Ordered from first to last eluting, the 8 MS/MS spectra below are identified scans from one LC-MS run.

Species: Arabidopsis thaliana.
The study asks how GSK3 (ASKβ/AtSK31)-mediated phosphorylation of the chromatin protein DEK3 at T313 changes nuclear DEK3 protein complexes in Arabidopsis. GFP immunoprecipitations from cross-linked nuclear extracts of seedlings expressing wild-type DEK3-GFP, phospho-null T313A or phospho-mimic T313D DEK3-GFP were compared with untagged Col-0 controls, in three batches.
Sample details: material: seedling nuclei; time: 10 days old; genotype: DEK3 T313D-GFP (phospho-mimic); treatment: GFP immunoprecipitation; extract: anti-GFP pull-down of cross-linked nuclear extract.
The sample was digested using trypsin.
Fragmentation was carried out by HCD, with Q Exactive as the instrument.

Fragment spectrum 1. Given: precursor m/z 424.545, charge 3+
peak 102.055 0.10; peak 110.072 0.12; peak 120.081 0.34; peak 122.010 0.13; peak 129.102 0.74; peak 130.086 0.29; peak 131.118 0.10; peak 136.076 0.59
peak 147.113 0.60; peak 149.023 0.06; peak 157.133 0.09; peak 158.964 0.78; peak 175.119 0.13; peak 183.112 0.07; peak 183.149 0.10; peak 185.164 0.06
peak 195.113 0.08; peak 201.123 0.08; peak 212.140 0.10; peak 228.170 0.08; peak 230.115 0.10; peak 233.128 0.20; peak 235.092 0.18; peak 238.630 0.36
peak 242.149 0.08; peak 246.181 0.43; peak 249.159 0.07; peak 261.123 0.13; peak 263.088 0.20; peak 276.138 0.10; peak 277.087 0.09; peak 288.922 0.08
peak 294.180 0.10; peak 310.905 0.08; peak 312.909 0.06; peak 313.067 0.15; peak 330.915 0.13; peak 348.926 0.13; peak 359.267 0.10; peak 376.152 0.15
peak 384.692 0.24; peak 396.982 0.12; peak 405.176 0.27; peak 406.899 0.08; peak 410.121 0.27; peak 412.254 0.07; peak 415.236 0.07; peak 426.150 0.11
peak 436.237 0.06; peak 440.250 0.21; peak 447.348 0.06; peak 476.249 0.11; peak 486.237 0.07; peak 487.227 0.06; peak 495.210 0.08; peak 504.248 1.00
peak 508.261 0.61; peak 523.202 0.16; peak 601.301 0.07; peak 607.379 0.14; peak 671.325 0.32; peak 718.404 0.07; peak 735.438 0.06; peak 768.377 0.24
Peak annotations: 102.055 = immonium E, 129.102 = y1-H2O, 130.086 = y1-NH3, 136.076 = immonium Y, 147.113 = y1, 212.140 = b2-CH4SO, 228.170 = y2-H2O, 233.128 = internal PY-CO, 235.092 = internal C[+45.9877]I-CO, 246.181 = y2, 261.123 = internal PY, 263.088 = internal C[+45.9877]I, 276.138 = b2, 277.087 = internal M[+15.9949]E, 313.067 = internal YC[+45.9877], 359.267 = y3, 376.152 = internal M[+15.9949]EV, 384.692 = y6^2+, 405.176 = b3, 410.121 = internal PYC[+45.9877], 426.150 = internal YC[+45.9877]I, 440.250 = b4-CH4SO, 476.249 = a4, 486.237 = b4-H2O, 487.227 = b4-NH3, 504.248 = b4, 508.261 = y4, 523.202 = internal PYC[+45.9877]I, 601.301 = b5, 671.325 = y5, 768.377 = y6
Potential peptides:
  KM[+15.9949]EVPYC[+45.9877]IVK, probable, 90%

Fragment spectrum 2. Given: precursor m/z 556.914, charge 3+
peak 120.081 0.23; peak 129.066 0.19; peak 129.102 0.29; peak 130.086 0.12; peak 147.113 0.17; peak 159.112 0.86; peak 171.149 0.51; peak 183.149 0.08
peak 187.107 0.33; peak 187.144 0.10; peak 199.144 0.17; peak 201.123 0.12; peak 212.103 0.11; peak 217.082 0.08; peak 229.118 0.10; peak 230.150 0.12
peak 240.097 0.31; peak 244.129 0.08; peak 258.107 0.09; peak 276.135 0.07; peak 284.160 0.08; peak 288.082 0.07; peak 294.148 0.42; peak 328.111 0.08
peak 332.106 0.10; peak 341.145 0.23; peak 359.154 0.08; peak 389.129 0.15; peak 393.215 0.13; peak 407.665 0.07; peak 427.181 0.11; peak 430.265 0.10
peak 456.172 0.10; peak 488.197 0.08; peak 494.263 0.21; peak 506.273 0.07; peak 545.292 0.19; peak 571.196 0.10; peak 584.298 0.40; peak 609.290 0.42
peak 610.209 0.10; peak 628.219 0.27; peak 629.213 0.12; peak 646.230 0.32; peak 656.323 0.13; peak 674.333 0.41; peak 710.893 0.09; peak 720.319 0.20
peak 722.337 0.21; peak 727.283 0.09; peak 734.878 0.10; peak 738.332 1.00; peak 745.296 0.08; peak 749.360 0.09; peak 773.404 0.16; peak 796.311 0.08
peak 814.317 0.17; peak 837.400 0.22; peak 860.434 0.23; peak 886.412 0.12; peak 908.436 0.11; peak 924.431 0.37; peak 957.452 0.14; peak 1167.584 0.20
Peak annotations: 129.102 = y1-H2O, 130.086 = y1-NH3, 147.113 = y1, 159.112 = internal VS-CO, 187.107 = internal VS, 201.123 = internal TV, 217.082 = internal TD, 229.118 = internal VE, 230.150 = y2-CH4SO, 240.097 = b2-H2O, 244.129 = internal GVS, 258.107 = b2, 276.135 = y2-H2O, 288.082 = internal DDG, 294.148 = y2, 332.106 = internal TDD, 341.145 = b3-H2O, 359.154 = b3, 389.129 = internal TDDG, 393.215 = y3, 430.265 = y4-CH4SO, 456.172 = b4-H2O, 494.263 = y4, 545.292 = y5-CH4SO, 571.196 = b5-H2O, 609.290 = y5, 628.219 = b6-H2O, 646.230 = b6, 674.333 = y6-CH4SO, 720.319 = y6-H2O, 727.283 = b7-H2O, 738.332 = y6, 745.296 = b7, 773.404 = y7-CH4SO, 814.317 = b8-H2O, 837.400 = y7, 860.434 = y8-CH4SO, 924.431 = y8
Potential peptides:
  EQTDDGVSVEDTVM[Oxidation]K, secure, 99%
Residues whose order the peaks leave open: E1-Q2, D4-G6

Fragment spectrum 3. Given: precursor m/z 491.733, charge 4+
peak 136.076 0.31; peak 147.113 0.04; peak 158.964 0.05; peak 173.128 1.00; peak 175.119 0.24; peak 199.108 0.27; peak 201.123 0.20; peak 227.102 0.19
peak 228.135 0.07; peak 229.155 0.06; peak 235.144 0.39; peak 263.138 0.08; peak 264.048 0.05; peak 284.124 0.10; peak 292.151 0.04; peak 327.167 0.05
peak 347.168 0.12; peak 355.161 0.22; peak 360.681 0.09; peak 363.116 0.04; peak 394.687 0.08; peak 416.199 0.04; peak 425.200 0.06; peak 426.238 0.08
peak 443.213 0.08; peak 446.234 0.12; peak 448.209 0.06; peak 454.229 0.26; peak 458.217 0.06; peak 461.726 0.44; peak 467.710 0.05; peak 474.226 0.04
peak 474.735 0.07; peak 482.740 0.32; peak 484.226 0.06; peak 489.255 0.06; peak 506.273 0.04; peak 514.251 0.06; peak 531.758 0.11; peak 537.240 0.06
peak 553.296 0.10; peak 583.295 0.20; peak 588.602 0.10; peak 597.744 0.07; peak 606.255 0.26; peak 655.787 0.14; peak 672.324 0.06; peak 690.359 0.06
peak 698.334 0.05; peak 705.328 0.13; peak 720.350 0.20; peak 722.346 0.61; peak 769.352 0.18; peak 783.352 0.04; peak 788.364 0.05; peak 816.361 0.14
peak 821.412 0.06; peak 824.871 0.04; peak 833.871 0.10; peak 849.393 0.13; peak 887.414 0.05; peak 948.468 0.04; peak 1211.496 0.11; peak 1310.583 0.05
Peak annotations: 173.128 = a2, 175.119 = y1, 199.108 = internal PE-CO, 201.123 = b2, 227.102 = internal PE, 228.135 = internal GAV, 264.048 = internal C[+45.9877]N, 284.124 = internal PEG, 292.151 = y5^2+, 347.168 = y3, 355.161 = internal PEGA, 360.681 = y6^2+, 363.116 = internal VC[+45.9877]N, 416.199 = y7-H2O^2+, 425.200 = y7^2+, 446.234 = y4, 454.229 = internal PEGAV, 474.735 = y8^2+, 531.758 = y9^2+, 553.296 = internal PEGAVV, 583.295 = y5, 588.602 = y16^3+, 597.744 = y10-NH3^2+, 606.255 = y10^2+, 655.787 = y11^2+, 705.328 = y12^2+, 720.350 = y6, 769.352 = y14^2+, 824.871 = y15-H2O^2+, 833.871 = y15^2+, 849.393 = y7, 948.468 = y8, 1211.496 = y10, 1310.583 = y11
Potential peptides:
  SIPEGAVVC[+45.9877]NVEHHVGDR, probable, 90%
Species: Arabidopsis thaliana

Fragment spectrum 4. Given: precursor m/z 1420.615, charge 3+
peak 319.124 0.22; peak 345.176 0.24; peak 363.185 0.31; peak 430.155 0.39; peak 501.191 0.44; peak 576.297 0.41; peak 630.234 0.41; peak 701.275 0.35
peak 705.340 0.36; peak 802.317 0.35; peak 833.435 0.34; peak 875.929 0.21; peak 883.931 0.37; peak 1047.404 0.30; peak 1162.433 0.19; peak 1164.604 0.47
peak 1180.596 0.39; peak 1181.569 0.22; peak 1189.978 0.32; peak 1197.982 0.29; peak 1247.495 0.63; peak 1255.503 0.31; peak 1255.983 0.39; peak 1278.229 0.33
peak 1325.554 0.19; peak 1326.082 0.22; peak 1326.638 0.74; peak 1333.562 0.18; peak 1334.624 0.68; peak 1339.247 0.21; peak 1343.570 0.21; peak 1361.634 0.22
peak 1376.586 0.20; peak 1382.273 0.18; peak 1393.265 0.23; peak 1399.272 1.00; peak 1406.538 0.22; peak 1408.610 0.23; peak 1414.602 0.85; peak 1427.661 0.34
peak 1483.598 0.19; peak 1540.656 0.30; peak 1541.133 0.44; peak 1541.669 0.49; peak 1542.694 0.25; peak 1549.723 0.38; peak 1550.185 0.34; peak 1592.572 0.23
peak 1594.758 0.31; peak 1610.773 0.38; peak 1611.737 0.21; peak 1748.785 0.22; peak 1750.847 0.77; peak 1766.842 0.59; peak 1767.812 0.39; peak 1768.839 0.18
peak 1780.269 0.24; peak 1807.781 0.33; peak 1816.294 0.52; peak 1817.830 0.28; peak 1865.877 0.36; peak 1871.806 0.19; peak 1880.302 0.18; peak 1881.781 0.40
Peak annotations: 345.176 = y3-H2O, 363.185 = y3, 430.155 = b4, 501.191 = b5, 576.297 = y5, 630.234 = b6, 701.275 = b7, 705.340 = y6, 802.317 = b8, 833.435 = y7, 883.931 = y16^2+, 1047.404 = b10, 1162.433 = b11, 1180.596 = y10, 1189.978 = b22^2+, 1247.495 = b23^2+, 1325.554 = b25^2+, 1334.624 = y24^2+, 1339.247 = y37^3+, 1382.273 = y38^3+, 1399.272 = precursor-CH4SO^3+, 1414.602 = precursor-H2O^3+, 1427.661 = y26^2+, 1549.723 = y28^2+, 1592.572 = b15, 1610.773 = y14, 1766.842 = y16, 1780.269 = y32^2+, 1871.806 = y34-NH3^2+, 1880.302 = y34^2+
Potential peptides:
  DEGQAEATNMDEDADGKKEQTDDGVSVEDTVM[Oxidation]KENVESK, probable, 90%
Residues whose order the peaks leave open: G3-Q4, N9-M10, E12-D13, A14-D15, G16-D22, G24-V25, S26-D29, T30-M32, N35-V36, E37-K39

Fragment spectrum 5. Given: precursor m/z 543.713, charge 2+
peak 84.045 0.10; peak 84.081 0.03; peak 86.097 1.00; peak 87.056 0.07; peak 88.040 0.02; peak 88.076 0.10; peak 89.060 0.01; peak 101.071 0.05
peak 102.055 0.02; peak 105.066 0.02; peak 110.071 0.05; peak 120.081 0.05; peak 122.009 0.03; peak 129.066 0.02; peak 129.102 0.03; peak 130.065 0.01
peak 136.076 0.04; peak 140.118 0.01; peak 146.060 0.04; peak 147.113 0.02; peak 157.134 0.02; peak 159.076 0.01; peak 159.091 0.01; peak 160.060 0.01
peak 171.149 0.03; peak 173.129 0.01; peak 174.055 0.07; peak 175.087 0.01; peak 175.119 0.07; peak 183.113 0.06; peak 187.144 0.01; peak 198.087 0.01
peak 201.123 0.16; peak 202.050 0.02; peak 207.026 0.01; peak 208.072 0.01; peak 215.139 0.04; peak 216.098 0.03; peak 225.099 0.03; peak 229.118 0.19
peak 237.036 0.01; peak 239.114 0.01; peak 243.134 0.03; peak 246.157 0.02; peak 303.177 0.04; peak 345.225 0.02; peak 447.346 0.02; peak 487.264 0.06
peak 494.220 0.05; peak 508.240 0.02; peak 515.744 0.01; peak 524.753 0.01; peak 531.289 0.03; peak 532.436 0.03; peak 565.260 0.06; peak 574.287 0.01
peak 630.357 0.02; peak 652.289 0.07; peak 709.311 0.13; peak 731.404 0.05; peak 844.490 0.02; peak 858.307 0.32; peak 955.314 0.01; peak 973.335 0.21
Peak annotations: 86.097 = immonium L/I, 88.040 = immonium D, 159.076 = internal SA, 175.119 = y1, 198.087 = internal GSA-H2O, 201.123 = a2, 207.026 = internal C[+45.9877]G, 216.098 = internal GSA, 229.118 = b2, 246.157 = y2, 345.225 = y3, 494.220 = y4, 565.260 = y5, 652.289 = y6, 709.311 = y7, 858.307 = y8, 973.335 = y9
Potential peptides:
  IDC[+45.9877]GSAC[+45.9877]VAR, probable, 90%

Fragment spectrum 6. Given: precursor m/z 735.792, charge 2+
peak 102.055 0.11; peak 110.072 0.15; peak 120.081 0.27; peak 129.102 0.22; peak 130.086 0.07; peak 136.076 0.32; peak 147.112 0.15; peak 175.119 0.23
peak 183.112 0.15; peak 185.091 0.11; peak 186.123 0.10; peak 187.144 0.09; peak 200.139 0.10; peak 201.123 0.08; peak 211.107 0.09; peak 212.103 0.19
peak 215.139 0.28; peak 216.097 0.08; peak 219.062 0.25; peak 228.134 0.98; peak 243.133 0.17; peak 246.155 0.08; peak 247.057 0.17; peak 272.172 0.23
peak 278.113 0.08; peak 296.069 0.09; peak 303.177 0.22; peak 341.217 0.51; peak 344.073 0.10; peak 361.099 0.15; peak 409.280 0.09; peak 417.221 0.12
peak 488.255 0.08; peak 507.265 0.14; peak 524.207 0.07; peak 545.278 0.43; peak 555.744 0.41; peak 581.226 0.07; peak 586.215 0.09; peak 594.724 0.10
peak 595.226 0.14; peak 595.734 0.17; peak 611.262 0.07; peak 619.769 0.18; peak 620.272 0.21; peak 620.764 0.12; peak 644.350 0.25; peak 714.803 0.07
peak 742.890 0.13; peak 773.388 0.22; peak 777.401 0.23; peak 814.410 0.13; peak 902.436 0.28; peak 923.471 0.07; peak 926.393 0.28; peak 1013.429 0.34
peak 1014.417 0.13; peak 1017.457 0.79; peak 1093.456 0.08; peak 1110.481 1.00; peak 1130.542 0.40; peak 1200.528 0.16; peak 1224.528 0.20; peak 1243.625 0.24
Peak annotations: 120.081 = immonium F, 175.119 = y1, 219.062 = a2, 246.155 = y2, 247.057 = b2, 344.073 = b3-NH3, 361.099 = b3, 507.265 = y4, 555.744 = y10^2+, 777.401 = y7, 926.393 = y8, 1013.429 = y9, 1093.456 = y10-NH3, 1110.481 = y10, 1224.528 = y11
Potential peptides:
  C[+45.9877]PNPSC[+45.9877]GNVNFAR, probable, 90%
Species: Arabidopsis thaliana

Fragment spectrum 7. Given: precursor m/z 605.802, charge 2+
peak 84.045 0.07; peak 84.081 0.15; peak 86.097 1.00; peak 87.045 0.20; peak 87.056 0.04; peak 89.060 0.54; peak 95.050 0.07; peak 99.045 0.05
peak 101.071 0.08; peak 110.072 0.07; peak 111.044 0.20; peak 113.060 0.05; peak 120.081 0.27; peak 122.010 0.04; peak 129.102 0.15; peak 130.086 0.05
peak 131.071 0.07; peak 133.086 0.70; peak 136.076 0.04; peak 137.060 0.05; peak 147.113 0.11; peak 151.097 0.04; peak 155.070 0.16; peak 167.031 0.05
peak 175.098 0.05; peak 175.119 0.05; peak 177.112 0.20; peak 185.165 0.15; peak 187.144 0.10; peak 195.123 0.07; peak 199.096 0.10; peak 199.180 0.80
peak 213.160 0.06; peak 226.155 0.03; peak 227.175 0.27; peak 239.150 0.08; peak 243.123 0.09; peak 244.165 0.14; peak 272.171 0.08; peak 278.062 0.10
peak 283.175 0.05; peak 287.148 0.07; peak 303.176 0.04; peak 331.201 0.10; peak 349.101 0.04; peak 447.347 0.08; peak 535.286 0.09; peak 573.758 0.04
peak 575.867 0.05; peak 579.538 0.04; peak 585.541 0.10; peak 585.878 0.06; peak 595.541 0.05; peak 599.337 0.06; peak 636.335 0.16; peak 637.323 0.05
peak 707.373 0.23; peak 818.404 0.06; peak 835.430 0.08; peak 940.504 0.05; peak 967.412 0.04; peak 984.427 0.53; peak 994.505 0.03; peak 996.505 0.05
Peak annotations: 84.045 = immonium Q-NH3, 84.081 = immonium K-NH3, 86.097 = immonium L/I, 101.071 = immonium Q, 120.081 = immonium F, 129.102 = y1-H2O, 130.086 = y1-NH3, 147.113 = y1, 199.180 = a2, 226.155 = y2-H2O, 227.175 = b2, 244.165 = y2, 278.062 = internal C[+45.9877]Q, 331.201 = y3, 349.101 = internal C[+45.9877]QA, 535.286 = y5, 636.335 = y6, 707.373 = y7, 818.404 = y8-NH3, 835.430 = y8, 984.427 = y9
Potential peptides:
  LIC[+45.9877]QATGFSPK, probable, 90%

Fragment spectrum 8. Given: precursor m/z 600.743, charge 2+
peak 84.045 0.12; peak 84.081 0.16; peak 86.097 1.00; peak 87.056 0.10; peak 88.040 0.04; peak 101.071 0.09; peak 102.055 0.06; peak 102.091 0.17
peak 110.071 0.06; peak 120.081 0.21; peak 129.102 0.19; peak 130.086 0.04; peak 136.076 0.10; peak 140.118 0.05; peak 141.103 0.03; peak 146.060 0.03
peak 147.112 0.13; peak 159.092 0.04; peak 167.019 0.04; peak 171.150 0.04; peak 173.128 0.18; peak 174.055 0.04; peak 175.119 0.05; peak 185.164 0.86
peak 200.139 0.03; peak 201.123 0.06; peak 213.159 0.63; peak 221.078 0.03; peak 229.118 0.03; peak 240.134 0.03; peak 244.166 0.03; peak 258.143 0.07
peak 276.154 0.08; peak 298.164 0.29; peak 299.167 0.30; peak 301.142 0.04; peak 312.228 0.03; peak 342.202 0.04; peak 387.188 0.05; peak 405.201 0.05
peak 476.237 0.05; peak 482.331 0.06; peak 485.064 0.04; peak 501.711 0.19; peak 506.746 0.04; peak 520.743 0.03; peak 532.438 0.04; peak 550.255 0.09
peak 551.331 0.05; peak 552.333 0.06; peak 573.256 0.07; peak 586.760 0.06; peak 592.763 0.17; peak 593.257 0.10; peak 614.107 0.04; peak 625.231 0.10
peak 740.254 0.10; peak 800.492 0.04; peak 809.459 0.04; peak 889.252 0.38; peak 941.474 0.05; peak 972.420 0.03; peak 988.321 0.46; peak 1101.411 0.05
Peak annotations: 84.045 = immonium E-H2O, 84.081 = immonium K-NH3, 86.097 = immonium L/I, 88.040 = immonium D, 102.055 = immonium E, 129.102 = y1-H2O, 130.086 = y1-NH3, 147.112 = y1, 185.164 = a2, 213.159 = b2, 258.143 = y2-H2O, 276.154 = y2, 312.228 = b3, 387.188 = y3-H2O, 405.201 = y3, 476.237 = y4, 485.064 = internal C[+45.9877]DC[+45.9877]A, 625.231 = y5, 740.254 = y6, 889.252 = y7, 988.321 = y8, 1101.411 = y9
Potential peptides:
  VLVC[+45.9877]DC[+45.9877]AEEK, probable, 90%